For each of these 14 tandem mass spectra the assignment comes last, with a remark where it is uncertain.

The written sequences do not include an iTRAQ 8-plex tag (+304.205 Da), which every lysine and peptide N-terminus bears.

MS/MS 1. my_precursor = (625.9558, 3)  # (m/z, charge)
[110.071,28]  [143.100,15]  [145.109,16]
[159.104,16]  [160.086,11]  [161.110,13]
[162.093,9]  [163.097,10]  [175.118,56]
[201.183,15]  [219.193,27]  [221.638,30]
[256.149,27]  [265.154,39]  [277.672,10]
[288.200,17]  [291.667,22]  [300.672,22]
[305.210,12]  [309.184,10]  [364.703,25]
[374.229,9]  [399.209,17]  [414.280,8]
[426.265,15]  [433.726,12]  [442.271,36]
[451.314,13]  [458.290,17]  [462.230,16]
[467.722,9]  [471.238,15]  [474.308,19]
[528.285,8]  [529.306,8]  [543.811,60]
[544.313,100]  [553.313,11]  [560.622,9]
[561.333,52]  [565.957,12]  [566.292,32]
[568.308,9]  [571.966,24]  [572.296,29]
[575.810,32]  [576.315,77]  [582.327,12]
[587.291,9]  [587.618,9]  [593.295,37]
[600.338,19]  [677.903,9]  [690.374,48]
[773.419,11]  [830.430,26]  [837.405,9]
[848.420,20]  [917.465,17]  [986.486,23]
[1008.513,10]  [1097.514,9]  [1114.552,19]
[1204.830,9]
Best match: HSAQS[Phospho]SGM[Oxidation]ESSVLR
Estimated probability: 80%
Alternative assignments: HSAQSS[Phospho]GM[Oxidation]ESSVLR - 20%
Positional isomers that this scan does not fully resolve.
Protein match: Uncharacterized protein (PTTT1_LOCUS51344, A0A8J9X9Z6)
Residues: 35-48
Annotation under the best match:
ion	m/z
H immonium	110.071
y1	175.118
b1(2+)	221.638
b2-H2O(2+)	256.149
b2(2+)	265.154
y2	288.200
b3-H2O(2+)	291.667
b3(2+)	300.672
cleaved tag	305.210
b4(2+)	364.703
b5-H3PO4(2+)	399.209
b1	442.271
b7-H3PO4(2+)	471.238
b2	529.306
y5	561.333
b3-H2O	582.327
parent-H3PO4(3+)	593.295
b3	600.338
y6	690.374
y8-CH4SO	830.430
y7	837.405
y9-CH4SO	917.465

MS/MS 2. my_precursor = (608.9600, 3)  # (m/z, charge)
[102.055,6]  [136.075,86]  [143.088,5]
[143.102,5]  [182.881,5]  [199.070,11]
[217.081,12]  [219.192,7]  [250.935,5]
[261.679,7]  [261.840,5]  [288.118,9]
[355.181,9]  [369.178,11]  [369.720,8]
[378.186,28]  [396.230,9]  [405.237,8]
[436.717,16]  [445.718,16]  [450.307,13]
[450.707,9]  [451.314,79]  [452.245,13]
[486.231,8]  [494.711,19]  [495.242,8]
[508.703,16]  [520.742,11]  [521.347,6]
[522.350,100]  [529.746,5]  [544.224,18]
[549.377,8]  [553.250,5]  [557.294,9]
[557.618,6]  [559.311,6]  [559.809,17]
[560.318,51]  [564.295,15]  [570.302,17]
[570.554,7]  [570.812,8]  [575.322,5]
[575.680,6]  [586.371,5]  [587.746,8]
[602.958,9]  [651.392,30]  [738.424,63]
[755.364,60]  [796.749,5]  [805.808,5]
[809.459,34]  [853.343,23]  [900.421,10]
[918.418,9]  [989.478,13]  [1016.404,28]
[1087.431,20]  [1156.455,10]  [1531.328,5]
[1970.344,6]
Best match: M[Oxidation]S[Phospho]SFYASQ[Deamidated]AK
Estimated probability: 85%
Alternative assignments: something unlisted - 15%
Share of listed intensity explained: 58%
Protein match: Uncharacterized protein (PTTT1_LOCUS3118, A0A8J9TDB0)
Residues: 556-565
Annotation:
ion	m/z
Y immonium	136.075
int. SQ[Deamidated]-H2O	199.070
int. SQ[Deamidated]	217.081
y2(2+)	261.679
int. ASQ[Deamidated]	288.118
y4(2+)	369.720
y5-H2O(2+)	396.230
y5(2+)	405.237
y1	451.314
b1	452.245
y2	522.350
parent-H2O(3+)	602.958
y3	651.392
y4	738.424
b4-H3PO4	755.364
y5	809.459
b4	853.343
b5-H3PO4	918.418
b5	1016.404
b6	1087.431
b7-H2O	1156.455

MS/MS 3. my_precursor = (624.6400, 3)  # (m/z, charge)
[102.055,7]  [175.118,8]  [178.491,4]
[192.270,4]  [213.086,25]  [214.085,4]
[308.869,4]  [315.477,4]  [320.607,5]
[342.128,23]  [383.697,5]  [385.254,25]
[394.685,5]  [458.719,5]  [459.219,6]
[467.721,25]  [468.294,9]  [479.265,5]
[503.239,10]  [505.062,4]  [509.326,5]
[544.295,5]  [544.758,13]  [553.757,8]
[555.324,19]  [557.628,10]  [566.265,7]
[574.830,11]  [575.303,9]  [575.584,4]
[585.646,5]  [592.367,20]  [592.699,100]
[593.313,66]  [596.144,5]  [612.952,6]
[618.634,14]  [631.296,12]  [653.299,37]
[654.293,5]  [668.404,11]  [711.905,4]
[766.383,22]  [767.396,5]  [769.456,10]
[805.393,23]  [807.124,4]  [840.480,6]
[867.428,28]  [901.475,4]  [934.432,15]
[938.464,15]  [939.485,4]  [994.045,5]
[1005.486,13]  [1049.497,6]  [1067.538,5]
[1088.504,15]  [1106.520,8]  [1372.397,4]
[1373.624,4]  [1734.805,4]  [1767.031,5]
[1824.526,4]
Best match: SSNPN[Deamidated]EATLST[Phospho]PLR
Estimated probability: 90%
Share of listed intensity explained: 55%
Protein match: Exocyst complex component Sec8 (PTTT1_LOCUS11858, A0A8J9SYZ9)
Residues: 80-93
Annotation:
ion	m/z
E immonium	102.055
y1	175.118
int. PN[Deamidated]	213.086
int. PN[Deamidated]E	342.128
y6(2+)	383.697
y3	385.254
y4-H3PO4	468.294
y5-H3PO4	555.324
y4	566.265
b3-H2O	575.303
b3	593.313
parent-H2O(3+)	618.634
y11-H2O(2+)	631.296
y5	653.299
y6-H3PO4	668.404
y6	766.383
y7-H3PO4	769.456
b5	805.393
y8-H3PO4	840.480
y7	867.428
b6	934.432
y8	938.464
y9-H2O	1049.497
b8-H2O	1088.504
b8	1106.520

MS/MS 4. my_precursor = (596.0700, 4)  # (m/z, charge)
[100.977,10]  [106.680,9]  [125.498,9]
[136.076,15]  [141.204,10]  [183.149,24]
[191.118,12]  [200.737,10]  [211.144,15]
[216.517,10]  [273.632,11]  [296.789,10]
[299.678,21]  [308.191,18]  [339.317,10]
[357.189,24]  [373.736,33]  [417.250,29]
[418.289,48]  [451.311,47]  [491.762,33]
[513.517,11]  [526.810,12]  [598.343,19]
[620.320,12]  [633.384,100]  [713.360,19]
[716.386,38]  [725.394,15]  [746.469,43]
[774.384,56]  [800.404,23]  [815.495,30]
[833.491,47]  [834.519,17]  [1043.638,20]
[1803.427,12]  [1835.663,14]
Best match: LSQLSPLLGSS[Phospho]LSDM[Oxidation]K via the M+1 peak
Estimated probability: 60%
Alternative assignments: LSQLSPLLGS[Phospho]SLSDM[Oxidation]K via the M+1 peak - 35%
Positional isomers that this scan does not fully resolve.
Protein match: Uncharacterized protein (PHATRDRAFT_47590, B7G469)
Residues: 698-713
Annotation under the best match:
ion	m/z
int. PL-CO	183.149
int. PL	211.144
y2(2+)	299.678
y3(2+)	357.189
b1	418.289
y1	451.311
y6-H3PO4(2+)	491.762
y2	598.343
y9-H3PO4(2+)	620.320
b3	633.384
y3	713.360
y11-H3PO4(2+)	725.394
b4	746.469
y11(2+)	774.384
y4	800.404
b5-H2O	815.495
b5	833.491
b7	1043.638

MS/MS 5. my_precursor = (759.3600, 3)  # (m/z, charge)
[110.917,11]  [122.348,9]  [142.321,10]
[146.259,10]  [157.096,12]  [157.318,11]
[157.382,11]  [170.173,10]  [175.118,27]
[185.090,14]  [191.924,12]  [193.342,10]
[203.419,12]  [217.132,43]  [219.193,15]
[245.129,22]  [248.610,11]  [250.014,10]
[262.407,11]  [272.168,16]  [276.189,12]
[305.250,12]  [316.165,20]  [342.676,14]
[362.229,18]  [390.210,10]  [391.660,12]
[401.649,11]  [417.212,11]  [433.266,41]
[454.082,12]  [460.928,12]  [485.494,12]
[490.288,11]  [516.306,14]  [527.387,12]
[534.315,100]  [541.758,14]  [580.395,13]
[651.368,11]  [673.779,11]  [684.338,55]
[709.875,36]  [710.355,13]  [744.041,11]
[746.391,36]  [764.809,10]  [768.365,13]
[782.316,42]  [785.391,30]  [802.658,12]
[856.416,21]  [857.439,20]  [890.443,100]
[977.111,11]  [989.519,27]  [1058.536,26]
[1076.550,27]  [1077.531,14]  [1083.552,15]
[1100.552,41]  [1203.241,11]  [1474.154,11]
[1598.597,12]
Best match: GATPDSGVSPFATPQS[Phospho]QSR via the M+2 peak
Estimated probability: 85%
Alternative assignments: GATPDSGVSPFATPQSQS[Phospho]R via the M+2 peak - 15%
Positional isomers that this scan does not fully resolve.
Share of listed intensity explained: 60%
Protein match: Transcription elongation factor SPT5 (PHATRDRAFT_47388, B7G376)
Residues: 730-748
Annotation under the best match:
ion	m/z
int. GV	157.096
y1	175.118
int. SP	185.090
int. PF-CO	217.132
int. PF	245.129
int. PFA	316.165
y6-H3PO4(2+)	342.676
b1	362.229
y3	390.210
y6(2+)	391.660
int. PFAT	417.212
b2	433.266
b3-H2O	516.306
b3	534.315
y6-H3PO4	684.338
b5	746.391
y6	782.316
y7-H3PO4	785.391
y8-H3PO4	856.416
b7	890.443
b8	989.519
b9-H2O	1058.536
b9	1076.550
y10-H3PO4	1100.552

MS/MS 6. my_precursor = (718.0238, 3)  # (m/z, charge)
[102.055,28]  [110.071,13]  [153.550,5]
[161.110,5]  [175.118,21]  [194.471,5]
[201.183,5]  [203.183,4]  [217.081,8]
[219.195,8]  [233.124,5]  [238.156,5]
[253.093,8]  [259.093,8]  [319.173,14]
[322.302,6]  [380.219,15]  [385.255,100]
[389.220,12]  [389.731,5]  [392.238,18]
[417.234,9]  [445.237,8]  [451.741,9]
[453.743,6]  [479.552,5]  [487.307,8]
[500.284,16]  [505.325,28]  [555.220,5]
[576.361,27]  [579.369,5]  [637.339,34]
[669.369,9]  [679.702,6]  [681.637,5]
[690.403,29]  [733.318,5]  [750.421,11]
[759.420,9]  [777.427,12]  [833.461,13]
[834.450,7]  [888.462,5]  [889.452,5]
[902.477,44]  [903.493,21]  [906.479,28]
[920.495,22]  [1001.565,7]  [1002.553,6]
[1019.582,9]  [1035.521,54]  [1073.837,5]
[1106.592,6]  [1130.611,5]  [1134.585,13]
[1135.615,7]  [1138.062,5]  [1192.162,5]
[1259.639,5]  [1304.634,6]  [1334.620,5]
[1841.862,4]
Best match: SIANSEEVST[Phospho]LHDPIR
Estimated probability: 98%
Share of listed intensity explained: 65%
Protein match: SEA domain-containing protein (PTTT1_LOCUS18493, A0A8J9SKB2)
Residues: 402-417
Annotation:
ion	m/z
E immonium	102.055
H immonium	110.071
y1	175.118
int. SE	217.081
int. HD	253.093
int. EE	259.093
y5(2+)	319.173
y3	385.255
b1	392.238
y7-H3PO4(2+)	417.234
y4	500.284
b2	505.325
b3	576.361
y5	637.339
b4	690.403
y6	750.421
b5-H2O	759.420
b5	777.427
y7-H3PO4	833.461
b6-H2O	888.462
b6-NH3	889.452
b6	906.479
y8-H3PO4	920.495
b7	1035.521
a8	1106.592
b8	1134.585

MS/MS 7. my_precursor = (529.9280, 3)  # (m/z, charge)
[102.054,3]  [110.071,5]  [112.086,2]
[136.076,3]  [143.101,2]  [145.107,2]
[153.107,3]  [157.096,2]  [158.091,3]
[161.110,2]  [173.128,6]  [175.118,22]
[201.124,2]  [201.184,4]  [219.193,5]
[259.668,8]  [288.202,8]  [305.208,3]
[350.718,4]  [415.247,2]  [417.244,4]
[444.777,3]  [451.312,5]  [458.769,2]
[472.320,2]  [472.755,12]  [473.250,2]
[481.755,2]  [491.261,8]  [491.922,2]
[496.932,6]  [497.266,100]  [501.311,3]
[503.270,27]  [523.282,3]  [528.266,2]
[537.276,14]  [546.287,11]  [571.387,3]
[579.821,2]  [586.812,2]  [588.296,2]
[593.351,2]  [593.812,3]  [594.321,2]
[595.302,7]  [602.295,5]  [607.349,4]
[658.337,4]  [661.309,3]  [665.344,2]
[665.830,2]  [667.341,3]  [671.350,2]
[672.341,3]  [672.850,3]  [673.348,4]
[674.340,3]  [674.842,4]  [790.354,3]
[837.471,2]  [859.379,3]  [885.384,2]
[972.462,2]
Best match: GRLS[Phospho]Q[Deamidated]DEIER
Estimated probability: 90%
Share of listed intensity explained: 55%
Protein match: Protein heat shock protein Hsp70 (HSP70A, B7FQ84)
Residues: 510-519
Annotation:
ion	m/z
E immonium	102.054
R-NH3 immonium	112.086
y1-NH3	158.091
y1	175.118
b2(2+)	259.668
b4-H3PO4(2+)	350.718
b5-H3PO4(2+)	415.247
y3	417.244
b6-H3PO4(2+)	472.755
parent-H3PO4(3+)	497.266
b2-NH3	501.311
b7-H3PO4(2+)	537.276
y4	546.287
b8-H3PO4(2+)	593.812
b9-H3PO4(2+)	658.337
y5	661.309
y6	790.354
y7-H3PO4	859.379
y8-H3PO4	972.462

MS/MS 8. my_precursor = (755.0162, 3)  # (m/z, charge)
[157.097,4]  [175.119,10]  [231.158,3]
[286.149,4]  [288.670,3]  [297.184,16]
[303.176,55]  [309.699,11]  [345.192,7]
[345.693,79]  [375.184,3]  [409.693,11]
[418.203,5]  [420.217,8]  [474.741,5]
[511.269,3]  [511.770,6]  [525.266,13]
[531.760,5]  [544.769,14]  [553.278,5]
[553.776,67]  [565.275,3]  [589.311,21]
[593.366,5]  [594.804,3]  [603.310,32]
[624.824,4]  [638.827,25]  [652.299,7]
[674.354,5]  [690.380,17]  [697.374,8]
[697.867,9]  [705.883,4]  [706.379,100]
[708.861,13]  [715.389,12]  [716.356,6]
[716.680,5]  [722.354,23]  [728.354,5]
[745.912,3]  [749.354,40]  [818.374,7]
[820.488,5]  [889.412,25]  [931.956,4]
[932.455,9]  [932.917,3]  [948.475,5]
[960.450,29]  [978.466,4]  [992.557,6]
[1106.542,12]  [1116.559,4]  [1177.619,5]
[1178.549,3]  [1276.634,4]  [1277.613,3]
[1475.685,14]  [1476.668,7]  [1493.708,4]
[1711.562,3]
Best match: RNN[Deamidated]GGS[Phospho]GTGVAASPSFDQR
Estimated probability: 85%
Alternative assignments: something unlisted - 15%
Share of listed intensity explained: 45%
Protein match: PDEase domain-containing protein (PHATRDRAFT_bd1656, B7S419)
Residues: 302-320
Annotation:
ion	m/z
int. GV	157.097
y1	175.119
b1(2+)	231.158
y2-NH3	286.149
y2	303.176
b3(2+)	345.693
y6(2+)	375.184
y7-H2O(2+)	409.693
y3	418.203
b9-H3PO4(2+)	544.769
y4	565.275
y5	652.299
b3	690.380
b13-H3PO4(2+)	708.861
parent-H3PO4(3+)	722.354
y6	749.354
y7-H2O	818.374
y8-H2O	889.412
b17-H3PO4(2+)	931.956
y9-H2O	960.450
y9	978.466
y11-H2O	1116.559
y16-H3PO4	1475.685

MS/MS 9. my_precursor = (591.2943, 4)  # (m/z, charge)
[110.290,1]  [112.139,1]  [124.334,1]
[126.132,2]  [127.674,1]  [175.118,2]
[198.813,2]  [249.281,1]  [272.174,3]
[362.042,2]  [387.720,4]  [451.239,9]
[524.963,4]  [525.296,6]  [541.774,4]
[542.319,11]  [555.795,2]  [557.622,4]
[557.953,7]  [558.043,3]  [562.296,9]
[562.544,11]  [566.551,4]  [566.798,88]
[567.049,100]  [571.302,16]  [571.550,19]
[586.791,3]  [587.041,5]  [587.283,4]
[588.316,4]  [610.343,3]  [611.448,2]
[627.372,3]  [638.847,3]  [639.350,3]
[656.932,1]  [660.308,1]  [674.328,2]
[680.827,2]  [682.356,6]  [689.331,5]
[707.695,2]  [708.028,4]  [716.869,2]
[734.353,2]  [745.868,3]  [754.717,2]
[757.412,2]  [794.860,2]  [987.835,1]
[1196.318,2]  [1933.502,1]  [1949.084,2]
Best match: QRQN[Deamidated]S[Phospho]STSGSGIFGAARPR
Estimated probability: 50%
Alternative assignments: Q[Deamidated]RQNS[Phospho]STSGSGIFGAARPR - 20%; QRQ[Deamidated]NS[Phospho]STSGSGIFGAARPR - 15%; something unlisted - 15%
Protein match: Uncharacterized protein (PTTT1_LOCUS14864, A0A8J9X570)
Residues: 10-28
Annotation under the best match:
ion	m/z
y1	175.118
y2	272.174
y7(2+)	387.720
b5-H3PO4(2+)	451.239
parent-H3PO4(4+)	566.798
parent-H3PO4(4+) isotope	567.049
parent-H2O(4+)	586.791
parent-NH3(4+)	587.041
y12(2+)	588.316
y6-NH3	610.343
y6	627.372
y13(2+)	638.847
y13(2+) isotope	639.350
y14(2+)	682.356
b11-H3PO4(2+)	689.331
y15-H3PO4(2+)	716.869
b12-H3PO4(2+)	745.868
y7-NH3	757.412
b12(2+)	794.860

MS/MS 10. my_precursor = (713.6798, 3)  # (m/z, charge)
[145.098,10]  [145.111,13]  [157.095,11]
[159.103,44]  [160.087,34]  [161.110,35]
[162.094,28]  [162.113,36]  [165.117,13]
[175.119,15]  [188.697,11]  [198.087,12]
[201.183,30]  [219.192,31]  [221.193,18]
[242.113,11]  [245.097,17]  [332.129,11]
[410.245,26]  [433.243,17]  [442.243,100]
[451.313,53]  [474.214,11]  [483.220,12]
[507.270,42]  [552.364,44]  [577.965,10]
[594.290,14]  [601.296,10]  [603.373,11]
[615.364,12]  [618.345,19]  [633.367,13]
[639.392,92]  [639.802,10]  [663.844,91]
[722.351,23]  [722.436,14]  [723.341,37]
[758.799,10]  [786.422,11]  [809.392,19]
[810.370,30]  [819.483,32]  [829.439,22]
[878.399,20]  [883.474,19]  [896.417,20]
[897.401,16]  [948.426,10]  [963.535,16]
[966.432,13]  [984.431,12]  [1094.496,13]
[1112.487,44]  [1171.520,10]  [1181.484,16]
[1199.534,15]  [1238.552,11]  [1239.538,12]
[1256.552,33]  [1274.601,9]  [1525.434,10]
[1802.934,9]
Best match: SDSQ[Deamidated]SSSQSGPM[Oxidation]STK
Estimated probability: 95%
Share of listed intensity explained: 48%
Protein match: Uncharacterized protein (PTTT1_LOCUS37588, A0A8J9X4X0)
Residues: 16-30
Annotation:
ion	m/z
int. SGP	242.113
y5-CH4SO(2+)	410.245
y5-H2O(2+)	433.243
y5(2+)	442.243
y1	451.313
b2	507.270
y2	552.364
b3	594.290
y3	639.392
b4	723.341
y4	786.422
b5	810.370
y5-CH4SO	819.483
y5	883.474
b6	897.401
y7-CH4SO	963.535
b7-H2O	966.432
b7	984.431
b8-H2O	1094.496
b8	1112.487
a9	1171.520
b9	1199.534
b10-H2O	1238.552
b10	1256.552

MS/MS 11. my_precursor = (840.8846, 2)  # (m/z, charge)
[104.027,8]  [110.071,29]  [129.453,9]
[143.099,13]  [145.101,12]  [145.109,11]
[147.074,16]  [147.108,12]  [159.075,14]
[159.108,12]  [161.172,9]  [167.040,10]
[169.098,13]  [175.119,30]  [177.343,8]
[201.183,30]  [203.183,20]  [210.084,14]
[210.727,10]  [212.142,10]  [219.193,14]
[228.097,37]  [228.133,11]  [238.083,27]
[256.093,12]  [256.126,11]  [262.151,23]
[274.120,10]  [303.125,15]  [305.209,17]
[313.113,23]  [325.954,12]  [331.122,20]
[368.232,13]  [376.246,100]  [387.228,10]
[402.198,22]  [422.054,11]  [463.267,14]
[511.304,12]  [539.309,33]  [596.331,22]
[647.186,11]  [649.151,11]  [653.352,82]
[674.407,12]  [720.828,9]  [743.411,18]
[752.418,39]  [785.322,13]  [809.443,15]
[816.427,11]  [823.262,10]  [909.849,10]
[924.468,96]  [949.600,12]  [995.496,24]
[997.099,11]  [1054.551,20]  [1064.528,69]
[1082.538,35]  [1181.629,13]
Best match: AYGGVGDASVVS[Phospho]SAG
Estimated probability: 75%
Alternative assignments: AYGGVGDASVVSS[Phospho]AG - 20%
Positional isomers that this scan does not fully resolve.
Protein match: PDZ domain-containing protein (PHATRDRAFT_47657, B7G4F8)
Residues: 440-454
Annotation under the best match:
ion	m/z
y2	147.074
int. AS	159.075
y4-H3PO4	303.125
cleaved tag	305.209
int. GDAS	331.122
b1	376.246
y5-H3PO4	402.198
b2	539.309
b3	596.331
b4	653.352
b5	752.418
b6	809.443
b7	924.468
b8	995.496
b9-H2O	1064.528
b9	1082.538

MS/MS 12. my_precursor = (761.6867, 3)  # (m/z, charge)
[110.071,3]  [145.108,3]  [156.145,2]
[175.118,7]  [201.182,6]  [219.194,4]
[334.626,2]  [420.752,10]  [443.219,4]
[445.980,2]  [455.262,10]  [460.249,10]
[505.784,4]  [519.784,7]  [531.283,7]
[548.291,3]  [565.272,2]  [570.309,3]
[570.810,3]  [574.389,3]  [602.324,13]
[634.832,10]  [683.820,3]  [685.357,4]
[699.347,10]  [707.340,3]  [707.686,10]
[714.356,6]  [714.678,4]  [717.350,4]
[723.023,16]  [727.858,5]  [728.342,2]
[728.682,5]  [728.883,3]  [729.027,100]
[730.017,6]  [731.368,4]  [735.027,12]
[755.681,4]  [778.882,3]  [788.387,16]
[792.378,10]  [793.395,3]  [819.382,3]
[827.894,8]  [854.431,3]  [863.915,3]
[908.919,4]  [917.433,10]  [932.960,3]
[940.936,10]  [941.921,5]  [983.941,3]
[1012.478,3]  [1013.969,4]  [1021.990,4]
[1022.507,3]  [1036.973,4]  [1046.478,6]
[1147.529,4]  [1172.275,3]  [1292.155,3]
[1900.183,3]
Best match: LRHES[Phospho]ETEEGEAAPTSR
Estimated probability: 99%
Share of listed intensity explained: 61%
Protein match: Ion transport domain-containing protein (PTTT1_LOCUS47098, A0A8J9X859)
Residues: 21-37
Annotation:
ion	m/z
H immonium	110.071
y1	175.118
b4(2+)	420.752
y4-NH3	443.219
b5-H3PO4(2+)	455.262
y4	460.249
b6-H3PO4(2+)	519.784
y5	531.283
b7-H3PO4(2+)	570.309
b7-H3PO4(2+) isotope	570.810
b2	574.389
y6	602.324
b8-H3PO4(2+)	634.832
b8(2+)	683.820
b9-H3PO4(2+)	699.347
b10-H3PO4(2+)	727.858
parent-H3PO4(3+)	729.027
y7	731.368
parent-H2O(3+)	755.681
y8	788.387
b11-H3PO4(2+)	792.378
b12-H3PO4(2+)	827.894
y9	917.433
y10	1046.478
y11	1147.529

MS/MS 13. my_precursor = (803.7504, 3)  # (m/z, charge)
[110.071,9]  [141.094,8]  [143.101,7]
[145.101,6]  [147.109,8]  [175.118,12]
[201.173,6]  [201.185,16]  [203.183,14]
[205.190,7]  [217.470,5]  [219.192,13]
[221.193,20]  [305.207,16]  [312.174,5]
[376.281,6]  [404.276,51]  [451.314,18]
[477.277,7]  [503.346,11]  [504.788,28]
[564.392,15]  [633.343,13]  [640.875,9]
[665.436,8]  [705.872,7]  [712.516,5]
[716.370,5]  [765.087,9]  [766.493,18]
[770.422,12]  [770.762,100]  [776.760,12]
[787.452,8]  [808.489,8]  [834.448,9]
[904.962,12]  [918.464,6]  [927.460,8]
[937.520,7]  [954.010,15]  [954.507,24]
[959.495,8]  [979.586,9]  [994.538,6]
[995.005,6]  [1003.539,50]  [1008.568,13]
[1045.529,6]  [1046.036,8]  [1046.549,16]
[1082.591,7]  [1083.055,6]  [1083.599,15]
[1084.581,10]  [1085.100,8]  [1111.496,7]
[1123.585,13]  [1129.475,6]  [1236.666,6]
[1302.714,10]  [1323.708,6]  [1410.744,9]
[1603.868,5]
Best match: VVS[Phospho]AGSLSSLDAESKNR via the M+1 peak
Estimated probability: 80%
Alternative assignments: VVSAGS[Phospho]LSSLDAESKNR via the M+1 peak - 20%
Positional isomers that this scan does not fully resolve.
Protein match: 1,3-beta-glucan synthase (BGS1, B7FQP6)
Residues: 1045-1061
Annotation under the best match:
ion	m/z
y1	175.118
a1	376.281
b1	404.276
b2	503.346
y6(2+)	504.788
y10(2+)	705.872
parent-H3PO4(3+)	770.762
b6-H3PO4	787.452
y4	808.489
y13(2+)	834.448
y5	937.520
y16-H3PO4(2+)	954.010
y16-H3PO4(2+) isotope	954.507
y6	1008.568
y7	1123.585
y8	1236.666
b11-H3PO4	1302.714
y9	1323.708
y10	1410.744

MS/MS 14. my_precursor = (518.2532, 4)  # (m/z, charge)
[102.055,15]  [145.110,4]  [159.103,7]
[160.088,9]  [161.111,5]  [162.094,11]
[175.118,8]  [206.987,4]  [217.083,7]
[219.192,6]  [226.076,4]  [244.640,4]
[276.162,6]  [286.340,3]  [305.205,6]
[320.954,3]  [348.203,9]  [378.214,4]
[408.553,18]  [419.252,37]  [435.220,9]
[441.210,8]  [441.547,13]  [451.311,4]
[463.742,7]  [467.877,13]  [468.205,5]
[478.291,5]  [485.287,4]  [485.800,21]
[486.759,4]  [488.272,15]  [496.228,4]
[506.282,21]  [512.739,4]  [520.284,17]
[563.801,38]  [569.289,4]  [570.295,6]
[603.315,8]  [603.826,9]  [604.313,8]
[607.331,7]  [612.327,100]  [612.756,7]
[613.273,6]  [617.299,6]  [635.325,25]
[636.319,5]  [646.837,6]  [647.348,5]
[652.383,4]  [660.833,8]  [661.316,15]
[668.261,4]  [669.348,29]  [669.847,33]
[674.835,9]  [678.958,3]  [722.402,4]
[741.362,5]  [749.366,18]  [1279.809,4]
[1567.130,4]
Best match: NSENPS[Phospho]LARQ[Deamidated]PTNTR
Estimated probability: 65%
Alternative assignments: NSENPSLARQPT[Phospho]NTR via the M+1 peak - 5%; something unlisted - 30%
Annotation under the best match:
ion	m/z
E immonium	102.055
y1	175.118
y2	276.162
b1	419.252
y11(3+)	441.210
y11(3+) isotope	441.547
y8-H2O(2+)	463.742
a2	478.291
b2-H2O	488.272
b2	506.282
y9-H2O(2+)	520.284
y10-H3PO4(2+)	563.801
y5-H2O	570.295
a3	607.331
y11-H3PO4(2+)	612.327
b3	635.325
y11(2+)	661.316
y12-H3PO4(2+)	669.348
y12-H3PO4(2+) isotope	669.847
b4	749.366

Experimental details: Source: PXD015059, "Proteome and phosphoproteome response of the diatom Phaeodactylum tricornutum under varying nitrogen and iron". Material from Phaeodactylum tricornutum was analysed. The diatom Phaeodactylum tricornutum was grown under varying iron levels over a diel cycle, or under short-term nitrogen changes with different nitrogen sources. The proteome and phosphoproteome were profiled with iTRAQ labelling to find phosphorylation changes tied to nutrient status. Digest: trypsin. The instrument in this experiment was LTQ Orbitrap Velos.